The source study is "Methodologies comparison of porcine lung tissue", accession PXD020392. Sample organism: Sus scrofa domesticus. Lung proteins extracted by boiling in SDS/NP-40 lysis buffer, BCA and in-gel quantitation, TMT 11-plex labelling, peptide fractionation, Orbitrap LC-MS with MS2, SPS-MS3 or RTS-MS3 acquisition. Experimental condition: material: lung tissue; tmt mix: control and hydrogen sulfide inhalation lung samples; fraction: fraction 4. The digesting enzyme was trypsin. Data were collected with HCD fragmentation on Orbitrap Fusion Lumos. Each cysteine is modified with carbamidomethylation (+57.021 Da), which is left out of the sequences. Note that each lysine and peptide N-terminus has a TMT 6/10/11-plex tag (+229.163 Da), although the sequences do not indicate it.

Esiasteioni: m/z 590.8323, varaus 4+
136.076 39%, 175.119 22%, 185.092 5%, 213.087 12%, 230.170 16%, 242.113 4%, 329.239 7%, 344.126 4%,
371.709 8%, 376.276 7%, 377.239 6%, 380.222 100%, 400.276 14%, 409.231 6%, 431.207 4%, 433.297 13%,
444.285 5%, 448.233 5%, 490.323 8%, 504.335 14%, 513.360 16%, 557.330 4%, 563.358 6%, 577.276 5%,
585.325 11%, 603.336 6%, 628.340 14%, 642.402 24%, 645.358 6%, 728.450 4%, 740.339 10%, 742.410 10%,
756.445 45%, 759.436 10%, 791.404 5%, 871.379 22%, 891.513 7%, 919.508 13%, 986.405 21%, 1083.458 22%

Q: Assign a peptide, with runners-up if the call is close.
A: VALENYLAALQADPPRPHR, probability 0.99

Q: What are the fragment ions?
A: imm. Y at 136.076, y1 at 175.119, internal-DP-CO at 185.092, internal-DP at 213.087, whole tag at 230.170, b1 at 329.239, y6-NH3++ at 371.709, y6++ at 380.222, b2 at 400.276, y3 at 409.231, b3 at 513.360, internal-PPRPH at 585.325, b4 at 642.402, y5-NH3 at 645.358, a5 at 728.450, y6-NH3 at 742.410, b5 at 756.445, y6 at 759.436, a6 at 891.513, b6 at 919.508

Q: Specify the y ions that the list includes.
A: y1, y3 and y6.

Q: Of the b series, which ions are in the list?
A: b1, b2, b3, b4, b5 and b6.

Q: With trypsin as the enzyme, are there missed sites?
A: None.